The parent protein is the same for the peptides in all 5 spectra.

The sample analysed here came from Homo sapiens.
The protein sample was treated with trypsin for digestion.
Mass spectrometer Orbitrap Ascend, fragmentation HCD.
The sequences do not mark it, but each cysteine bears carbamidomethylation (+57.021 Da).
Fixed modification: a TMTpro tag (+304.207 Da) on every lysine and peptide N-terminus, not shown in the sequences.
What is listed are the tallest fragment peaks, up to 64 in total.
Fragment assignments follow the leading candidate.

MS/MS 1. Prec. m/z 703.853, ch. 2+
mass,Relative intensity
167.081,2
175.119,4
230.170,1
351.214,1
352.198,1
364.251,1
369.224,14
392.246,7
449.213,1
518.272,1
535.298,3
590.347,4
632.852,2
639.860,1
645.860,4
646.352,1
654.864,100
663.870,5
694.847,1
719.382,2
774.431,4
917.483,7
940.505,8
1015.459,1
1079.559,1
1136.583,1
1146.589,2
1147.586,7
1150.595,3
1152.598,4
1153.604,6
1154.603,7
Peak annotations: 175.119 = y1, 351.214 = y3-H2O, 352.198 = y3-NH3, 364.251 = a1, 369.224 = y3, 392.246 = b1, 535.298 = y5-H3PO4, 590.347 = b3, 654.864 = prec-H3PO4 2+, 694.847 = prec-H2O 2+, 719.382 = y7-H3PO4, 774.431 = b5, 917.483 = y9-H3PO4, 940.505 = b7-H3PO4, 1015.459 = y9
Rank 1: SPTPSPS(ph)PPR (near certain)

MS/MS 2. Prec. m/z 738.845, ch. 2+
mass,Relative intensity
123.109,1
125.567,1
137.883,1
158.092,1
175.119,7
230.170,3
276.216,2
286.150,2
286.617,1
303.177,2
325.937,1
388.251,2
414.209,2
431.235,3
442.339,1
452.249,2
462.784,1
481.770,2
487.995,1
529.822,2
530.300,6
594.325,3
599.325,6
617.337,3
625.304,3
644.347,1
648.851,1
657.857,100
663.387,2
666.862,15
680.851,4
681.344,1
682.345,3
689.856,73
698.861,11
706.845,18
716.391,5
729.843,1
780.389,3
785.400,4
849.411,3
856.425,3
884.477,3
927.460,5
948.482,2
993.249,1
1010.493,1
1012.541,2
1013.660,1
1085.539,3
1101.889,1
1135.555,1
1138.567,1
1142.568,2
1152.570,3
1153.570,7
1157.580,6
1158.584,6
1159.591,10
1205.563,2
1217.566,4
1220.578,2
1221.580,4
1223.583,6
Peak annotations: 158.092 = y1-NH3, 175.119 = y1, 286.150 = y2-NH3, 303.177 = y2, 414.209 = y3-NH3, 431.235 = y3, 452.249 = b1, 530.300 = y4, 594.325 = b3, 599.325 = y5-H3PO4, 689.856 = prec-H3PO4 2+, 706.845 = prec-CH4SO 2+, 716.391 = b5-CH4SO, 729.843 = prec-H2O 2+, 780.389 = b5, 849.411 = b6-H3PO4, 856.425 = y8-H3PO4, 927.460 = y9-H3PO4, 948.482 = b7-H3PO4
Rank 1: M(ox)AAADS(ph)VQQR (near certain)

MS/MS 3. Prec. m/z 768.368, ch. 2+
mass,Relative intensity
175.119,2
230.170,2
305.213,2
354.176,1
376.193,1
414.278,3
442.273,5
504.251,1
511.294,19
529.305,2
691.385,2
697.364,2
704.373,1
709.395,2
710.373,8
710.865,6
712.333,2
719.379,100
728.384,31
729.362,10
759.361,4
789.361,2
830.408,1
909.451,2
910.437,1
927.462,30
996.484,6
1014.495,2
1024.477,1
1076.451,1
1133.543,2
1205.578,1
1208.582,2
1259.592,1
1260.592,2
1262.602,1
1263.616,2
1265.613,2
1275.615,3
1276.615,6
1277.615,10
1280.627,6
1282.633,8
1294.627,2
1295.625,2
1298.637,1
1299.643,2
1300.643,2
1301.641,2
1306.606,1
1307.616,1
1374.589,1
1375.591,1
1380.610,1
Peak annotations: 175.119 = y1, 305.213 = intact tag, 354.176 = internal PQQ, 376.193 = y3, 414.278 = a1, 442.273 = b1, 504.251 = y4, 511.294 = b2-H3PO4, 709.395 = b4-H3PO4, 712.333 = y6-NH3, 719.379 = prec-H3PO4 2+, 729.362 = y6, 759.361 = prec-H2O 2+, 789.361 = b4-H2O, 830.408 = y7, 909.451 = y8-H2O, 910.437 = y8-NH3, 927.462 = y8, 996.484 = y9-H3PO4, 1076.451 = y9-H2O
Rank 1: HS(ph)PTPQQSNR (near certain)

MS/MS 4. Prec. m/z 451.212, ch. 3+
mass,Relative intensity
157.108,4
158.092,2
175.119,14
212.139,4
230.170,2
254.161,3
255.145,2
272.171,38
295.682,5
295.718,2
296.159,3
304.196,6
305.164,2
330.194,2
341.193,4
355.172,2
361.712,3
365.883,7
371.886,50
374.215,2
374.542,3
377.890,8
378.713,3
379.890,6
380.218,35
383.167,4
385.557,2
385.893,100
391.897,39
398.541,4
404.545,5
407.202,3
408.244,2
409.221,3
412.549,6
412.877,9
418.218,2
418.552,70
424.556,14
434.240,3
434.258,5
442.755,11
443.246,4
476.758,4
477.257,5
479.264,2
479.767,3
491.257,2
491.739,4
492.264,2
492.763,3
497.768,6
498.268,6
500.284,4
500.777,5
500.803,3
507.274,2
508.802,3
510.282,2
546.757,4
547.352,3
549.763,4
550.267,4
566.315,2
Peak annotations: 157.108 = y1-H2O, 158.092 = y1-NH3, 175.119 = y1, 254.161 = y2-H2O, 255.145 = y2-NH3, 272.171 = y2, 295.682 = b2 2+, 330.194 = b3-H3PO4 2+, 341.193 = y3-H3PO4, 408.244 = b4-H3PO4 2+, 418.552 = prec-H3PO4 3+, 434.258 = b1, 491.739 = b5-H3PO4 2+
Rank 1: ERS(ph)RS(ph)PR (near certain)

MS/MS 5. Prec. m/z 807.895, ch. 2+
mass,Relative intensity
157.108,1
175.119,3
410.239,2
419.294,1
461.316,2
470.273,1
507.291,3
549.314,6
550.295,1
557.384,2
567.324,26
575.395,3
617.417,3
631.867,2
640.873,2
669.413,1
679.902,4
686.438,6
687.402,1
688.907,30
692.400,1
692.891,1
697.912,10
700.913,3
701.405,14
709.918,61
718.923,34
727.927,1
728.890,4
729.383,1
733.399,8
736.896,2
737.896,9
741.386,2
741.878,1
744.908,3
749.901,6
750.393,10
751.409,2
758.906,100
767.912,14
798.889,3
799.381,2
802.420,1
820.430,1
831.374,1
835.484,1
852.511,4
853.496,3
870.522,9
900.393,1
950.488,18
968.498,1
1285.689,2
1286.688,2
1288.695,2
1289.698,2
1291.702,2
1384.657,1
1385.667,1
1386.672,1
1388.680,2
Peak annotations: 157.108 = y1-H2O, 175.119 = y1, 461.316 = b1, 470.273 = y4, 549.314 = y5-H2O, 550.295 = y5-NH3, 567.324 = y5, 617.417 = b2, 686.438 = b3-H3PO4, 733.399 = y7-H3PO4, 758.906 = prec-H3PO4 2+, 798.889 = prec-H2O 2+, 799.381 = prec-NH3 2+, 831.374 = y7, 900.393 = y8-H3PO4, 950.488 = b5-H3PO4
Rank 1: RRS(ph)PS(ph)PPPTR (near certain)

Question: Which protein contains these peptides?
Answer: Serine/arginine repetitive matrix protein 1 (SRRM1, Q8IYB3).

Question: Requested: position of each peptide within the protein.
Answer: ERSRSPR (167-173), HSPTPQQSNR (413-422), MAAADSVQQR (473-482), RRSPSPPPTR (547-556), SPTPSPSPPR (791-800).

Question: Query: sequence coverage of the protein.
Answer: 5% of the protein: 47 of 904 residues.